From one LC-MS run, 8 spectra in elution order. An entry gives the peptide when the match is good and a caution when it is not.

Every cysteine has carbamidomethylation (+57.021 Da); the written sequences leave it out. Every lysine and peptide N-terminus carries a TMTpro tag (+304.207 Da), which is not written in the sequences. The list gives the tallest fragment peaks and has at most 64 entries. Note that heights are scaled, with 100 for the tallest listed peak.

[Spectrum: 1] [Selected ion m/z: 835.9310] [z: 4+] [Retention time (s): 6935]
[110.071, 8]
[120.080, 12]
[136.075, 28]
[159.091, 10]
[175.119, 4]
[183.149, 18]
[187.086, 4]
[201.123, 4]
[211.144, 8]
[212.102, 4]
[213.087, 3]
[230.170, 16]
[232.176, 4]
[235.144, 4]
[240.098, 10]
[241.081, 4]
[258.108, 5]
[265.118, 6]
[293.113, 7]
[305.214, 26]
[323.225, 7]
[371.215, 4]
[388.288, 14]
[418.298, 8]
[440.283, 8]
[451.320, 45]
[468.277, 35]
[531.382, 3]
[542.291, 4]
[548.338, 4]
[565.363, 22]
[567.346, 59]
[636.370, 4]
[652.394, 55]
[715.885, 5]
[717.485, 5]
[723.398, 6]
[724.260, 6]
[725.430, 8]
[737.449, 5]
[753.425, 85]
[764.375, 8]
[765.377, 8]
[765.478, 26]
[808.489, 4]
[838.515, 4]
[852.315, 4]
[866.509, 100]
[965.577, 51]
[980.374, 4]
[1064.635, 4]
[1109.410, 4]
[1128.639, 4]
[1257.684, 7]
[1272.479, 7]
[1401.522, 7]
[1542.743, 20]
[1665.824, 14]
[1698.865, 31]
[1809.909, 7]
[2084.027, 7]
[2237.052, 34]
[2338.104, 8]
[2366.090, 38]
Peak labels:
m/z 451.32: y1
m/z 565.36: y2
m/z 652.39: y3
m/z 765.48: y4
m/z 1698.87: y12
m/z 2084.03: y15
m/z 468.28: b1
m/z 567.35: b2
m/z 753.43: b3
m/z 866.51: b4
m/z 965.58: b5
m/z 1128.64: b6
m/z 1257.68: b7
m/z 2237.05: b15
m/z 2366.09: b16
m/z 548.34: y2-NH3
m/z 1809.91: y13-NH3
m/z 440.28: a1
m/z 725.43: a3
m/z 838.52: a4
m/z 2338.10: a16
m/z 183.15: int PL-CO
m/z 201.12: int LS
m/z 211.14: int PL
m/z 240.10: int EQ-H2O
m/z 258.11: int EQ
m/z 265.12: int YE-CO
m/z 293.11: int YE
m/z 724.26: int PLSCD[Cation:Na]E
m/z 136.08: imm. Y
m/z 159.09: imm. W
m/z 305.21: intact tag
Top hit: YVWLVYEQEQPLSCDEPILSNK plus a sodium ion in place of a proton (+21.982 Da), site not determined (0.90)

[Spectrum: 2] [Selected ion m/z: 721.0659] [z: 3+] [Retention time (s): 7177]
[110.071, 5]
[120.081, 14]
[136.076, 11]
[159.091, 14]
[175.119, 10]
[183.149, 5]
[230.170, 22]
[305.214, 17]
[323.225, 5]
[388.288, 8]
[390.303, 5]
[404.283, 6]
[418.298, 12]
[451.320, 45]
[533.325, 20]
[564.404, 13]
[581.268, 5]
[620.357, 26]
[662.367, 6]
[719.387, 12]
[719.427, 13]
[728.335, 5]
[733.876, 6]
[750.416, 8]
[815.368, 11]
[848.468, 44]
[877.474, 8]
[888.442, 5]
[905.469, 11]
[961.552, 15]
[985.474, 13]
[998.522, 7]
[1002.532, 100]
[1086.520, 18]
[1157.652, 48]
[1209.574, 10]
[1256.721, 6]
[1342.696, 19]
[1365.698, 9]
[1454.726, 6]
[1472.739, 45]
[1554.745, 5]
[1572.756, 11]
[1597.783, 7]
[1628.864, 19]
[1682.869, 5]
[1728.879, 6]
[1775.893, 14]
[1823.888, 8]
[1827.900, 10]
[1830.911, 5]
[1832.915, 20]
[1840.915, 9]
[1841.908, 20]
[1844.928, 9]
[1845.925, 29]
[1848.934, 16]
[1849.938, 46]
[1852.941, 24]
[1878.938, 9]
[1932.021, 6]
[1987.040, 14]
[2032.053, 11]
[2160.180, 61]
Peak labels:
m/z 451.32: y1
m/z 564.40: y2
m/z 1157.65: y7
m/z 1256.72: y8
m/z 750.42: y10++
m/z 1628.86: y11
m/z 418.30: b1
m/z 533.33: b2
m/z 662.37: b3
m/z 719.39: b4
m/z 905.47: b5
m/z 1365.70: b9
m/z 1597.78: b11
m/z 620.36: y8-NH3++
m/z 390.30: a1
m/z 877.47: a5
m/z 159.09: imm. W
m/z 305.21: intact tag
Top hit: LDEGWVPLETMIK, carrying a sodium ion in place of a proton (+21.982 Da) at an undetermined site (0.90)

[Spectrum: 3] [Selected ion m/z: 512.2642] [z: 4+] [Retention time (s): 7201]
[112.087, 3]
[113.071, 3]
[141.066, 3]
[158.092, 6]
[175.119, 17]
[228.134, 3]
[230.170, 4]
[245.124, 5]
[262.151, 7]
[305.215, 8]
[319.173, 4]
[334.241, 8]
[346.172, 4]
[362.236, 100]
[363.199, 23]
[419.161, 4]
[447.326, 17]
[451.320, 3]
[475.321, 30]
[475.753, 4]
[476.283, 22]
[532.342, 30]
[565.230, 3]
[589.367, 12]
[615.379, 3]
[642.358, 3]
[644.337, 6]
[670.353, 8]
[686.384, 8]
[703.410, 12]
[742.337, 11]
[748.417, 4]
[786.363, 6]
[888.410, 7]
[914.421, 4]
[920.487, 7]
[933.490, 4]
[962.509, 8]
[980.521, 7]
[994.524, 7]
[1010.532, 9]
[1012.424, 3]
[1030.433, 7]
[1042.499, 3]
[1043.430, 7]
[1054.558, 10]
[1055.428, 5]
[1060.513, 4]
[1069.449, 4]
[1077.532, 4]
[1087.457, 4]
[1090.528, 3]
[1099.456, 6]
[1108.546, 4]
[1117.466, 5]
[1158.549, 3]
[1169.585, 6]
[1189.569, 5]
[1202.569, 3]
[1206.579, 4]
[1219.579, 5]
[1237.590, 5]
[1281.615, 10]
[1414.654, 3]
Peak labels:
m/z 175.12: y1
m/z 262.15: y2
m/z 363.20: y3
m/z 476.28: y4
m/z 589.37: y5
m/z 703.41: y6
m/z 1169.59: y10
m/z 786.36: y14++
m/z 362.24: b1
m/z 475.32: b2
m/z 532.34: b3
m/z 748.42: b5
m/z 1030.43: b7
m/z 1117.47: b8
m/z 158.09: y1-NH3
m/z 245.12: y2-NH3
m/z 346.17: y3-NH3
m/z 686.38: y6-NH3
m/z 615.38: b4-H2O
m/z 1012.42: b7-H2O
m/z 1099.46: b8-H2O
m/z 334.24: a1
m/z 447.33: a2
m/z 228.13: int LN
m/z 112.09: imm. R-NH3
m/z 305.22: intact tag
Top hit: GLGTDEDSILNLLTSR and a calcium ion in place of two protons (+37.947 Da), position not fixed by the fragments (0.90)

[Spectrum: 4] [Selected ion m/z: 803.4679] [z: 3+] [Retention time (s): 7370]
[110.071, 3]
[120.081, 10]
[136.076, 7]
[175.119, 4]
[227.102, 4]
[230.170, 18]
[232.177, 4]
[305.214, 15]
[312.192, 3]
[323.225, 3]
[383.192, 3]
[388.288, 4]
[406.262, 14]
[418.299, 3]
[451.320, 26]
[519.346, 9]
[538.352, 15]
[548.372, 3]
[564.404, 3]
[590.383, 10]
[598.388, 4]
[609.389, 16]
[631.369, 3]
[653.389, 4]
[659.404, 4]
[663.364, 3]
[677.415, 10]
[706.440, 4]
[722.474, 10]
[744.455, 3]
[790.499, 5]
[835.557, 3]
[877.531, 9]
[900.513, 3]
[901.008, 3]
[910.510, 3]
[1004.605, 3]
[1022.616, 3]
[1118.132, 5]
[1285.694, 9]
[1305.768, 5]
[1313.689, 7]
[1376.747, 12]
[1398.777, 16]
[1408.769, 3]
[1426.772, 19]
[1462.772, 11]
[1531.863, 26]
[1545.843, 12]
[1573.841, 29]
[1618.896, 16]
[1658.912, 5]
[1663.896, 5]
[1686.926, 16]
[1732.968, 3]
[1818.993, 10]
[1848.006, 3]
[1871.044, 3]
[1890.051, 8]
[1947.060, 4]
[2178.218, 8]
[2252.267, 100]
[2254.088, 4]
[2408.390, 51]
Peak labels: none made
Top hit: no confident match

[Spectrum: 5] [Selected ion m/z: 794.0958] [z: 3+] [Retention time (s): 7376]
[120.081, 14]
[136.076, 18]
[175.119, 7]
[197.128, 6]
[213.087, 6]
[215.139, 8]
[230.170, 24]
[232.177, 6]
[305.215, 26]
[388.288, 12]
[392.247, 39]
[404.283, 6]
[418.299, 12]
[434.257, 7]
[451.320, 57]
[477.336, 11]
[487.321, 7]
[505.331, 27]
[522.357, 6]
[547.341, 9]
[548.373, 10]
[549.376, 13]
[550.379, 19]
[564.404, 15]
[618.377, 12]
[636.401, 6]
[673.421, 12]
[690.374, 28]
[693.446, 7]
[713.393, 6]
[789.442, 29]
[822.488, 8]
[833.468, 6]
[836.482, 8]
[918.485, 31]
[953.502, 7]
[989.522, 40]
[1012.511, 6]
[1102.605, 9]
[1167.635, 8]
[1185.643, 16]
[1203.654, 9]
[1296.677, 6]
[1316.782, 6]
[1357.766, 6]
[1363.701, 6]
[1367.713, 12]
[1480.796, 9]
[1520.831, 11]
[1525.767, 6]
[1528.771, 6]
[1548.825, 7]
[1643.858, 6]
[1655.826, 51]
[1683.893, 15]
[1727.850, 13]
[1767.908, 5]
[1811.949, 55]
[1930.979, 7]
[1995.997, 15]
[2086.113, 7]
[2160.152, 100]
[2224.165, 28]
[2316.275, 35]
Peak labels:
m/z 451.32: y1
m/z 392.25: b1
m/z 505.33: b2
m/z 673.42: b4
m/z 836.48: b5
m/z 1548.83: b11
m/z 1296.68: y8-CH4SO
m/z 1367.71: y9-CH4SO
m/z 1480.80: y10-CH4SO
m/z 1643.86: y11-CH4SO
m/z 1811.95: y13-CH4SO
m/z 487.32: b2-H2O
m/z 477.34: a2
m/z 1520.83: a11
m/z 136.08: imm. Y
m/z 305.22: intact tag
Top hit: SIPAYLAETLYYAM[Oxidation]K, carrying a sodium ion in place of a proton (+21.982 Da) at an undetermined site (0.40)

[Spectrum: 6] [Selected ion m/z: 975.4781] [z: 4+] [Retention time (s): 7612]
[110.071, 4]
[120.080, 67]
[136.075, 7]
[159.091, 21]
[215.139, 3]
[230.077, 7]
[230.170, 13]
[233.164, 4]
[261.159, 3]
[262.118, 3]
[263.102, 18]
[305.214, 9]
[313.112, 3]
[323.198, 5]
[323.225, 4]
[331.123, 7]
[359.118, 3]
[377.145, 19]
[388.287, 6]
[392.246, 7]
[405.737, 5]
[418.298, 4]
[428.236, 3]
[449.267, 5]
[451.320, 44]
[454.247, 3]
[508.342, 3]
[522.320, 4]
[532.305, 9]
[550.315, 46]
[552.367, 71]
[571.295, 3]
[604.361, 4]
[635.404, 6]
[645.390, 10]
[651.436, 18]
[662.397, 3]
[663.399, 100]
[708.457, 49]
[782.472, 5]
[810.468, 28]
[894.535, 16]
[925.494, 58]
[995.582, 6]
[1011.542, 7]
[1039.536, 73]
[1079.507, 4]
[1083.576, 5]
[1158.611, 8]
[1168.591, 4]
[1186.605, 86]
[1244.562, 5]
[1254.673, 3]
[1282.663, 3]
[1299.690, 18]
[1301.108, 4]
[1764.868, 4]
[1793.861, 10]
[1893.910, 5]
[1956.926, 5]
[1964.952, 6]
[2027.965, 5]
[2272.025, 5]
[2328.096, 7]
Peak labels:
m/z 451.32: y1
m/z 552.37: y2
m/z 651.44: y3
m/z 708.46: y4
m/z 894.54: y5
m/z 995.58: y6
m/z 2272.03: y17
m/z 392.25: b1
m/z 449.27: b2
m/z 550.32: b3
m/z 663.40: b4
m/z 810.47: b5
m/z 925.49: b6
m/z 1039.54: b7
m/z 1186.61: b8
m/z 1299.69: b9
m/z 1764.87: b13
m/z 1893.91: b14
m/z 1964.95: b15
m/z 2328.10: b18
m/z 532.31: b3-H2O
m/z 645.39: b4-H2O
m/z 1168.59: b8-H2O
m/z 1282.66: b9-NH3
m/z 522.32: a3
m/z 635.40: a4
m/z 782.47: a5
m/z 1011.54: a7
m/z 1158.61: a8
m/z 215.14: int TI
m/z 230.08: int DN
m/z 233.16: int IF-CO
m/z 261.16: int IF
m/z 262.12: int NF
m/z 263.10: int FD
m/z 377.15: int FDN
m/z 120.08: imm. F
m/z 136.08: imm. Y
m/z 159.09: imm. W
m/z 305.21: intact tag
Top hit: SGTIFDNFLITNDEAYAEEFGNETWGVTK + a sodium ion in place of a proton (+21.982 Da) (site open) (0.90)

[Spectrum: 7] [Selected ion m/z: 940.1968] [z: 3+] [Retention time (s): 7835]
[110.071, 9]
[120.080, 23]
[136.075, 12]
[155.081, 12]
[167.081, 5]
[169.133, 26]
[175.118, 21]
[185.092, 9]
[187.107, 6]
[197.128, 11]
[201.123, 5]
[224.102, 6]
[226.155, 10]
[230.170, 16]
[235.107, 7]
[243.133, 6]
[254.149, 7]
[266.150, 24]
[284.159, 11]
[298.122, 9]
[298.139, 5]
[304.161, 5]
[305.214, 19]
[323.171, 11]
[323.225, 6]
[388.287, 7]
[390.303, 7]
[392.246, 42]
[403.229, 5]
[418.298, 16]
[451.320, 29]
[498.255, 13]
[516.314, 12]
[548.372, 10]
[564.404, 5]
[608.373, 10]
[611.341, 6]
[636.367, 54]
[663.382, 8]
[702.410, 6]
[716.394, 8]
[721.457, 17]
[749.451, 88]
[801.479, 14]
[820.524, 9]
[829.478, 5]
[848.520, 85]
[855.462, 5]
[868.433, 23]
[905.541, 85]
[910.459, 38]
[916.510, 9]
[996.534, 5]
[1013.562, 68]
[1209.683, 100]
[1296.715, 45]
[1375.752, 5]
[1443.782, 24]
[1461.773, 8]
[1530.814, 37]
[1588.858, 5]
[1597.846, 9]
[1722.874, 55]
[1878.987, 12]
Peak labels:
m/z 175.12: y1
m/z 304.16: y2
m/z 403.23: y3
m/z 516.31: y4
m/z 716.39: y6
m/z 829.48: y7
m/z 916.51: y8
m/z 1013.56: y9
m/z 1209.68: y11
m/z 1296.72: y12
m/z 1443.78: y13
m/z 1530.81: y14
m/z 392.25: b1
m/z 636.37: b3
m/z 749.45: b4
m/z 848.52: b5
m/z 905.54: b6
m/z 996.53: y9-NH3
m/z 608.37: a3
m/z 721.46: a4
m/z 820.52: a5
m/z 155.08: int GP
m/z 167.08: int SP-H2O
m/z 169.13: int PV-CO
m/z 185.09: int SP
m/z 187.11: int VS
m/z 197.13: int PV
m/z 201.12: int SL
m/z 235.11: int SF
m/z 243.13: int EI
m/z 254.15: int VGP
m/z 266.15: int PVS-H2O
m/z 284.16: int PVS
m/z 498.26: int PSLAE
m/z 611.34: int PSLAEI
m/z 120.08: imm. F
m/z 305.21: intact tag
Top hit: SPFLVGPVSVSFSPVPSLAEIVER via the M+1 peak (0.99)

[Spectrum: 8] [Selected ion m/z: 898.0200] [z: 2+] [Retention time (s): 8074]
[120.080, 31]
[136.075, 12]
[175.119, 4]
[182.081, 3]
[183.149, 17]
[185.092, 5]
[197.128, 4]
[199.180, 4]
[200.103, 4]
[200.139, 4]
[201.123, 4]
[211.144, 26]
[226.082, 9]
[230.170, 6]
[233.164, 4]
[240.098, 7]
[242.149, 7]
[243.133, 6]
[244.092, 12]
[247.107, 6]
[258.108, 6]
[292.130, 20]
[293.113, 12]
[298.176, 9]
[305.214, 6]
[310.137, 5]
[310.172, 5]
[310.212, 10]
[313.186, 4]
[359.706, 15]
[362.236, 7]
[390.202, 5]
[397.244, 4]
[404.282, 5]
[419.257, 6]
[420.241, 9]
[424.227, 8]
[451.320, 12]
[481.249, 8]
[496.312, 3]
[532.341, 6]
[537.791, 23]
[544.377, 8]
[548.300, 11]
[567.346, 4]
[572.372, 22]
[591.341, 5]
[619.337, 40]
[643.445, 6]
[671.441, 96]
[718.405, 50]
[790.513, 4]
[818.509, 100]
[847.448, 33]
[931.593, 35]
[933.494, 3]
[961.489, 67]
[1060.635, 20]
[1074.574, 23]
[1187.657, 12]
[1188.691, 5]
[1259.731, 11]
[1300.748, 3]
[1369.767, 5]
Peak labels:
m/z 182.08: y1
m/z 310.14: y2
m/z 362.24: b1
m/z 572.37: b3
m/z 671.44: b4
m/z 818.51: b5
m/z 931.59: b6
m/z 1060.64: b7
m/z 1188.69: b8
m/z 1259.73: b9
m/z 292.13: y2-H2O
m/z 293.11: y2-NH3
m/z 544.38: a3
m/z 643.45: a4
m/z 790.51: a5
m/z 310.21: int PLV
m/z 313.19: int QAL
m/z 390.20: int FLE
m/z 120.08: imm. F
m/z 136.08: imm. Y
m/z 305.21: intact tag
Top hit: GPLVFLEQALIQY (0.99)

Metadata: The material is from Mus musculus. Experimental condition: material: chondrocytes; extract: total protein (unenriched); fraction: 07. Digest: trypsin. Acquired on Orbitrap Fusion Lumos.